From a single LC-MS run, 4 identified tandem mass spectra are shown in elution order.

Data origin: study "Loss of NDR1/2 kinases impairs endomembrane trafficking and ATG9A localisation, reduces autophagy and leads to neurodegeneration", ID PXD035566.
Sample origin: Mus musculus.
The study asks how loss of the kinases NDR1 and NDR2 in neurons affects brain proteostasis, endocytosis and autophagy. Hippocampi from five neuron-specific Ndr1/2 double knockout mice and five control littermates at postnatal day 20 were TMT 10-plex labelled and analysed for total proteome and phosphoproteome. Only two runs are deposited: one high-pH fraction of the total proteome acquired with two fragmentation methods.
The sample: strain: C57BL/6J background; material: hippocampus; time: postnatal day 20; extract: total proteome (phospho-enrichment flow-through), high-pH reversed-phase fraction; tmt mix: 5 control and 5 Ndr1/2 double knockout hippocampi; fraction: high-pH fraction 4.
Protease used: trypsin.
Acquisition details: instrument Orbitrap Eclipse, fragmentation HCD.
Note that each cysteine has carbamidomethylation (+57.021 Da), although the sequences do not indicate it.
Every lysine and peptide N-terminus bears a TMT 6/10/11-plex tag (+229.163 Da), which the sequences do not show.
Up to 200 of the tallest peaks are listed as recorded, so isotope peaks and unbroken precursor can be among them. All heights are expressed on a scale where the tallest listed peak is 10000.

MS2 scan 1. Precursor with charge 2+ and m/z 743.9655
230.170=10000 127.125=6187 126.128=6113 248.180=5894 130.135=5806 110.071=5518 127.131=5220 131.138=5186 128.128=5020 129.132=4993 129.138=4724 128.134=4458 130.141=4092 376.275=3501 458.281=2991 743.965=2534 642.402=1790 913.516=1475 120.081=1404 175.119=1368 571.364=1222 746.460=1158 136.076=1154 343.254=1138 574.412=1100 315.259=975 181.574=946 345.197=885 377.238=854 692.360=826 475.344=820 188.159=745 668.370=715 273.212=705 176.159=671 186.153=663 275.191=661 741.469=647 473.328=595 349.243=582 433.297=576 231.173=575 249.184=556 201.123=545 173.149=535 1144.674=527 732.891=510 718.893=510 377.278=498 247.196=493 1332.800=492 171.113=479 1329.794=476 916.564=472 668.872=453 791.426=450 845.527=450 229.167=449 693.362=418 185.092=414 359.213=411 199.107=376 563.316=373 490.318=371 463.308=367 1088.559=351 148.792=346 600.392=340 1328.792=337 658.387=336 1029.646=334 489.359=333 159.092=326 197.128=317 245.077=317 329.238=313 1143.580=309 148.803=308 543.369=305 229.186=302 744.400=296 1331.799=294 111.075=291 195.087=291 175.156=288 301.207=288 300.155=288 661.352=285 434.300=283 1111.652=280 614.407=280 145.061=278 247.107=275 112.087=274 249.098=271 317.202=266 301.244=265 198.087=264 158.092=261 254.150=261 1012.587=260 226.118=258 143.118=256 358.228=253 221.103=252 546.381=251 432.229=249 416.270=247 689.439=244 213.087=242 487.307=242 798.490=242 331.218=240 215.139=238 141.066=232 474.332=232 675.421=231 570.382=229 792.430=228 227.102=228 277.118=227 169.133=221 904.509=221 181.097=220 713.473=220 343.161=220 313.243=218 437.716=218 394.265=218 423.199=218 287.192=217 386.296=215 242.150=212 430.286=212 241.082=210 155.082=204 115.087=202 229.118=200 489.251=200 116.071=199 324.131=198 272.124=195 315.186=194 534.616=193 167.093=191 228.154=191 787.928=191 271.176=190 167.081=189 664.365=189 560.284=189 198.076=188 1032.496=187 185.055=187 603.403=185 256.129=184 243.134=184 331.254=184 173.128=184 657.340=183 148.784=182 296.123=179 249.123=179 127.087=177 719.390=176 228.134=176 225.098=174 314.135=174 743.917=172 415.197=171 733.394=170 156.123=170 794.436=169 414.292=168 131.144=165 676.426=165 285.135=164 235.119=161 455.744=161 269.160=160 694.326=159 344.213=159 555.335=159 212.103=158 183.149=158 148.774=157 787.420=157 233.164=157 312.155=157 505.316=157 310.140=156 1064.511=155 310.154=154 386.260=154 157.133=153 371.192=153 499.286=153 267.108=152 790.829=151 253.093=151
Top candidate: IDLAVGDVVK - 0.99
Modified residues: only the fixed ones; Elemental formula: C62[13C]8H121N13[15N]2O19; Precursor mass error: -0.5 ppm; Intensity explained: 59%; Source protein: Fermitin family homolog 3 (Fermt3, Q8K1B8)
Peak identities:
- y1, 376.275
- y2, 475.344
- y3, 574.412
- y4, 689.439
- y5, 746.460
- y6, 845.527
- y7, 916.564
- y8, 1029.646
- y9, 1144.674
- b1, 343.254
- b2, 458.281
- b3, 571.364
- b4, 642.402
- b5, 741.469
- b6, 798.490
- b7, 913.516
- b8, 1012.587
- b9, 1111.652
- a1, 315.259
- a2, 430.286
- a3, 543.369
- a4, 614.407
- a5, 713.473
- prec^2+, 743.965
- internal-AVG, 228.134
- internal-VGD, 272.124
- internal-DLA, 300.155
- internal-AVGD, 343.161
- internal-VGDV, 371.192
- cleaved tag, 230.170
- tag reporter, 126.128
- tag reporter, 127.125
- tag reporter, 127.131
- tag reporter, 128.128
- tag reporter, 128.134
- tag reporter, 129.132
- tag reporter, 129.138
- tag reporter, 130.135
- tag reporter, 130.141
- tag reporter, 131.138
- tag reporter, 131.144
- cleaved tag isotope, 231.173
- y1 isotope, 377.278

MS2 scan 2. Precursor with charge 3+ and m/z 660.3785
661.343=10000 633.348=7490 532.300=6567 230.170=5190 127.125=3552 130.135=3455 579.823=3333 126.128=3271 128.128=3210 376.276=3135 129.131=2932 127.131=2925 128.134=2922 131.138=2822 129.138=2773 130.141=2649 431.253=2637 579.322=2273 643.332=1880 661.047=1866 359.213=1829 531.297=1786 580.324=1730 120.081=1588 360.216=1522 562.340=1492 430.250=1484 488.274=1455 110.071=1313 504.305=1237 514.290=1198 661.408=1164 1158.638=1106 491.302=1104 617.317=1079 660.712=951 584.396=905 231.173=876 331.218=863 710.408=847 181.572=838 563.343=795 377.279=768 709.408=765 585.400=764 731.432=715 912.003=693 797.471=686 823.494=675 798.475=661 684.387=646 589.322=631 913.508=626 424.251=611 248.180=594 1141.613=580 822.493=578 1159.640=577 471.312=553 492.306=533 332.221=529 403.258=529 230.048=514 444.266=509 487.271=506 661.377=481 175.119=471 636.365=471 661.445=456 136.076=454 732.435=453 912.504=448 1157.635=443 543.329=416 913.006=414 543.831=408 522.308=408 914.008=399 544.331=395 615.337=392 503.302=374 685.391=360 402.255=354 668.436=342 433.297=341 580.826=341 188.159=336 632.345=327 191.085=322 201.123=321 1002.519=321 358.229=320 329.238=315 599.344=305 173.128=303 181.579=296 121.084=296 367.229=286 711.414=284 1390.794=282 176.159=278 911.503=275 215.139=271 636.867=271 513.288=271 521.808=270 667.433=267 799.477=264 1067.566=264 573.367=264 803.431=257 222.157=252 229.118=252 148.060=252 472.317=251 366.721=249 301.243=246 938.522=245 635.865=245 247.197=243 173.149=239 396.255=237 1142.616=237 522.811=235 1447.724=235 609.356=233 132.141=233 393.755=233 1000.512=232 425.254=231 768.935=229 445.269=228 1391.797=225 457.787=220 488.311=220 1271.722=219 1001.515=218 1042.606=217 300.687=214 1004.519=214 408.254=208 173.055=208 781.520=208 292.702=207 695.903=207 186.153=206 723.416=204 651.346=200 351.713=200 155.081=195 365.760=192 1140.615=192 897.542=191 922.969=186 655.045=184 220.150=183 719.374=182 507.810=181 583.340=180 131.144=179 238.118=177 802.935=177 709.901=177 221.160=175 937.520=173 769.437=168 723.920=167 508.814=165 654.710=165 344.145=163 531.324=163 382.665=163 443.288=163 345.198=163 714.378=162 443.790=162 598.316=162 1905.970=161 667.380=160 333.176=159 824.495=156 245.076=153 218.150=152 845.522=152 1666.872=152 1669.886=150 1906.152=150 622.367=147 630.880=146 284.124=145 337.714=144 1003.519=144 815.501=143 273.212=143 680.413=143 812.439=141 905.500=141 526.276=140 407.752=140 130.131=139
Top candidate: VDRTLVEDLFADK - 0.99
Modified residues: only the fixed ones; Elemental formula: C83[13C]8H149N19[15N]2O27; Precursor mass error: -0.2 ppm; Intensity explained: 38%; Source protein: U5 small nuclear ribonucleoprotein 200 kDa helicase (Snrnp200, Q6P4T2)
Peak identities:
- y1, 376.276
- y2, 491.302
- y3, 562.340
- y4, 709.408
- y5, 822.493
- y6, 937.520
- b1, 329.238
- b2, 444.266
- b3^2+, 300.687
- b5^2+, 407.752
- b7, 1042.606
- b7^2+, 521.808
- b8, 1157.635
- b8^2+, 579.322
- b9^2+, 635.865
- y3-18, 544.331
- b3-17, 583.340
- b4-17, 684.387
- b5-17, 797.471
- b8-17, 1140.615
- a1, 301.243
- immonium F, 120.081
- cleaved tag, 230.170
- tag reporter, 126.128
- tag reporter, 127.125
- tag reporter, 127.131
- tag reporter, 128.128
- tag reporter, 128.134
- tag reporter, 129.131
- tag reporter, 129.138
- tag reporter, 130.131
- tag reporter, 130.135
- tag reporter, 130.141
- tag reporter, 131.138
- tag reporter, 131.144
- immonium F isotope, 121.084
- tag reporter isotope, 132.141
- cleaved tag isotope, 231.173
- y1 isotope, 377.279
- b2 isotope, 445.269
- y2 isotope, 492.306
- y3 isotope, 563.343
- b4-17 isotope, 685.391
- b5-17 isotope, 798.475
- b5-17 2nd isotope, 799.477

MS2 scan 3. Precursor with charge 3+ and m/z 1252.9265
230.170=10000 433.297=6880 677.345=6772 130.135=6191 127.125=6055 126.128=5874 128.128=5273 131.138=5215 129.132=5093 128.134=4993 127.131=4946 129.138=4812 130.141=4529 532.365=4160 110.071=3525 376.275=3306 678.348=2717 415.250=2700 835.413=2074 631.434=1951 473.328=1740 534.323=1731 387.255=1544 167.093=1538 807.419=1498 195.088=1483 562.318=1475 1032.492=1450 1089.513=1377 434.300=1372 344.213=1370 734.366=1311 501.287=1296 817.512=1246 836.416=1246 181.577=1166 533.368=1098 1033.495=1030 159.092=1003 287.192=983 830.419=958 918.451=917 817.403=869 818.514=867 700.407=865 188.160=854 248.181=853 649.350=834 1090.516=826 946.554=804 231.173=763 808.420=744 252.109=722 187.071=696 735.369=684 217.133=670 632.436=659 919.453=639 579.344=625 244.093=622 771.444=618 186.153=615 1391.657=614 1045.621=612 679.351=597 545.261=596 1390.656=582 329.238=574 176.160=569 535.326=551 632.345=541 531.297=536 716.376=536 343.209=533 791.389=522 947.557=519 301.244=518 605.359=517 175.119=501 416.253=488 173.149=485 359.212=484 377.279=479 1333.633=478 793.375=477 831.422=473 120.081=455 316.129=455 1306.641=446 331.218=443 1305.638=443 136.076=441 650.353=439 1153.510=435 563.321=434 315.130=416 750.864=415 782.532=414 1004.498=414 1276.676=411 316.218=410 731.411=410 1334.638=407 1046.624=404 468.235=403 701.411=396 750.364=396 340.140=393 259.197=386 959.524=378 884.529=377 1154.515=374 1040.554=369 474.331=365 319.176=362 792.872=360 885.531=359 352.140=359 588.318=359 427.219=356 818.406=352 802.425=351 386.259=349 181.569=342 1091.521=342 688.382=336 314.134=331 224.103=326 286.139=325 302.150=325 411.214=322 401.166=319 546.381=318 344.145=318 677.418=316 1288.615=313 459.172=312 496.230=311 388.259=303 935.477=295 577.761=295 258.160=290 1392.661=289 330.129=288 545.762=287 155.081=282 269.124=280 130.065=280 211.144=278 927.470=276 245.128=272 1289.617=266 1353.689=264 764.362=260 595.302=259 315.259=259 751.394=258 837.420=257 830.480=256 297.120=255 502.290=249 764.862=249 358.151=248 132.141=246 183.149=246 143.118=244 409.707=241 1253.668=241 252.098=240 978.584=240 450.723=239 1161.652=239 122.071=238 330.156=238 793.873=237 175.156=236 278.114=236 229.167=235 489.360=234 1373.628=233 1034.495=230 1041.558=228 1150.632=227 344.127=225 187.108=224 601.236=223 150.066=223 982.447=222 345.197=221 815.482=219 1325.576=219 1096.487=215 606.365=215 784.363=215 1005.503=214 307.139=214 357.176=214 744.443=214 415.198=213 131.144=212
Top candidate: GGAFDGTM(ox)NGPFGHGYGEGAGEGIDDVEWVVGK - 0.90
Modified residues: oxidation on M8; Elemental formula: C160[13C]8H244N40[15N]2O54S; Precursor mass error: +0.2 ppm; Intensity explained: 78%; Source protein: EH domain-containing protein 1 (Ehd1, Q9WVK4)
Peak identities:
- y1, 376.275
- y2, 433.297
- y3, 532.365
- y4, 631.434
- y4^2+, 316.218
- y5, 817.512
- y6, 946.554
- y7, 1045.621
- b1, 287.192
- b2, 344.213
- b3, 415.250
- b4, 562.318
- b5, 677.345
- b6, 734.366
- b7, 835.413
- b8, 982.447
- b9, 1096.487
- b10, 1153.510
- y13-18^2+, 807.419
- b7-18, 817.403
- b8-64, 918.451
- b9-64, 1032.492
- b10-64, 1089.513
- b12-64, 1333.633
- b13-64, 1390.656
- a1, 259.197
- a3, 387.255
- a4, 534.323
- a5, 649.350
- internal-GP, 155.081
- internal-GH-28, 167.093
- internal-GE, 187.071
- internal-GH, 195.088
- internal-PF-28, 217.133
- internal-GEG, 244.093
- internal-PF, 245.128
- internal-GHG, 252.109
- internal-NGP, 269.124
- internal-GYG, 278.114
- internal-GID, 286.139
- internal-GPF, 302.150
- internal-GEGA, 315.130
- internal-EW, 316.129
- internal-DDV, 330.129
- internal-IDD, 344.145
- internal-GEGI, 357.176
- internal-HGY, 358.151
- internal-GIDD, 401.166
- internal-VEW, 415.198
- internal-DDVE, 459.172
- internal-PFGHG, 496.230
- immonium H, 110.071
- immonium F, 120.081
- immonium Y, 136.076
- immonium W, 159.092
- cleaved tag, 230.170
- tag reporter, 126.128
- tag reporter, 127.125
- tag reporter, 127.131
- tag reporter, 128.128
- tag reporter, 128.134
- tag reporter, 129.132
- tag reporter, 129.138
- tag reporter, 130.135
- tag reporter, 130.141
- tag reporter, 131.138
- tag reporter, 131.144
- tag reporter isotope, 132.141
- cleaved tag isotope, 231.173
- y1 isotope, 377.279
- a3 isotope, 388.259
- b3 isotope, 416.253
- y2 isotope, 434.300
- y3 isotope, 533.368
- a4 isotope, 535.326
- b4 isotope, 563.321
- y4 isotope, 632.436
- a5 isotope, 650.353
- b5 isotope, 678.348
- b5 2nd isotope, 679.351
- b6 isotope, 735.369
- b7-18 isotope, 818.406
- y5 isotope, 818.514
- b7 isotope, 836.416
- b7 2nd isotope, 837.420
- b8-64 isotope, 919.453
- y6 isotope, 947.557
- b9-64 isotope, 1033.495
- b9-64 2nd isotope, 1034.495
- y7 isotope, 1046.624
- b10-64 isotope, 1090.516
- b10-64 2nd isotope, 1091.521
- b10 isotope, 1154.515
- b12-64 isotope, 1334.638
- b13-64 isotope, 1391.657
- b13-64 2nd isotope, 1392.661

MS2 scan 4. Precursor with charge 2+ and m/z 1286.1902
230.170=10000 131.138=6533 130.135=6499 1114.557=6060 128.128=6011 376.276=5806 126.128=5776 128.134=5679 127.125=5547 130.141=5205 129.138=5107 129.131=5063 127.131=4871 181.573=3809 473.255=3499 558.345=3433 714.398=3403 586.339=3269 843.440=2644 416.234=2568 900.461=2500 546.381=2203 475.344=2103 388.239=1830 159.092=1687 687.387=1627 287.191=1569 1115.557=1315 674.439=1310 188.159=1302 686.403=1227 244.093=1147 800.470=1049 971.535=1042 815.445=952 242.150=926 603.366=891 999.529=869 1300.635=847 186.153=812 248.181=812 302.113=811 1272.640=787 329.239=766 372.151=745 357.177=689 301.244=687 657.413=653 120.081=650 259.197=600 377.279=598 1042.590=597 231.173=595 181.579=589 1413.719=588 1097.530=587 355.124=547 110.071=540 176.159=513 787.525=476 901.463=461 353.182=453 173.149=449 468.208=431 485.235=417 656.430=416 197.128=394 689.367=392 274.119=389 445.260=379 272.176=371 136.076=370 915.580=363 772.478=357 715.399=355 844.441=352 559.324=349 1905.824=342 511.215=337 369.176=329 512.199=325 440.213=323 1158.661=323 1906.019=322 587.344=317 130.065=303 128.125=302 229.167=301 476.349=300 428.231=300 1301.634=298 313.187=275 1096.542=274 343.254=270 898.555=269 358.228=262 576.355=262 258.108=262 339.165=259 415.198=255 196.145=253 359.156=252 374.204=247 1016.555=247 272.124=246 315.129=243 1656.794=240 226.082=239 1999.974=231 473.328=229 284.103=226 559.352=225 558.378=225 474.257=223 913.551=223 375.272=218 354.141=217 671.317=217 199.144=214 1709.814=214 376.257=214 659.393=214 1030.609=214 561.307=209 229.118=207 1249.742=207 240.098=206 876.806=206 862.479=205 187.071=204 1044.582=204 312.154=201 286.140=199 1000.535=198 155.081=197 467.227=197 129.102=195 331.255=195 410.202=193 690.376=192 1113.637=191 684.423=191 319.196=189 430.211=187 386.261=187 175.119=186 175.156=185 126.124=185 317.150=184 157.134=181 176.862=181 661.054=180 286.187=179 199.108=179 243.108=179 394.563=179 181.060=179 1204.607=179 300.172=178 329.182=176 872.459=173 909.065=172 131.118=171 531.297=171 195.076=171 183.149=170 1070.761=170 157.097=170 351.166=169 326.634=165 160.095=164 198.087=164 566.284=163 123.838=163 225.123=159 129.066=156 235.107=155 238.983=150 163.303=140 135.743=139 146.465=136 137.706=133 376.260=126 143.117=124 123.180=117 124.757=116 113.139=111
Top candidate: GEGLQEGVDWLQDQIQAVK - 0.99
Modified residues: only the fixed ones; Elemental formula: C108[13C]8H185N27[15N]2O36; Precursor mass error: -3.4 ppm; Intensity explained: 79%; Source protein: ADP-ribosylation factor-like protein 6 (Arl6, O88848)
Peak identities:
- y1, 376.276
- y2, 475.344
- y3, 546.381
- y4, 674.439
- y5, 787.525
- y6, 915.580
- y7, 1030.609
- y8, 1158.661
- b1, 287.191
- b2, 416.234
- b3, 473.255
- b4, 586.339
- b5, 714.398
- b6, 843.440
- b7, 900.461
- b8, 999.529
- b9, 1114.557
- b10, 1300.635
- b11, 1413.719
- b13, 1656.794
- y4-18, 656.430
- y4-17, 657.413
- y6-17, 898.555
- b9-18, 1096.542
- b9-17, 1097.530
- a1, 259.197
- a2, 388.239
- a3, 445.260
- a4, 558.345
- a5, 686.403
- a6, 815.445
- a8, 971.535
- a10, 1272.640
- internal-GV-28, 129.102
- internal-GV, 157.097
- internal-EG, 187.071
- internal-QE-18, 240.098
- internal-LQ, 242.150
- internal-QD, 244.093
- internal-QE, 258.108
- internal-GVD, 272.124
- internal-WL-28, 272.176
- internal-DW-28, 274.119
- internal-EGV, 286.140
- internal-WL, 300.172
- internal-DW, 302.113
- internal-IQA, 313.187
- internal-QEG, 315.129
- internal-LQD, 357.177
- internal-QDQ, 372.151
- internal-DWL, 415.198
- internal-WLQ, 428.231
- internal-LQDQ, 485.235
- immonium W, 159.092
- cleaved tag, 230.170
- tag reporter, 126.124
- tag reporter, 126.128
- tag reporter, 127.125
- tag reporter, 127.131
- tag reporter, 128.125
- tag reporter, 128.128
- tag reporter, 128.134
- tag reporter, 129.131
- tag reporter, 129.138
- tag reporter, 130.135
- tag reporter, 130.141
- tag reporter, 131.138
- immonium W isotope, 160.095
- cleaved tag isotope, 231.173
- y1 isotope, 377.279
- b3 isotope, 474.257
- y2 isotope, 476.349
- a4 isotope, 559.352
- b4 isotope, 587.344
- b5 isotope, 715.399
- b6 isotope, 844.441
- b7 isotope, 901.463
- b8 isotope, 1000.535
- b9 isotope, 1115.557
- b10 isotope, 1301.634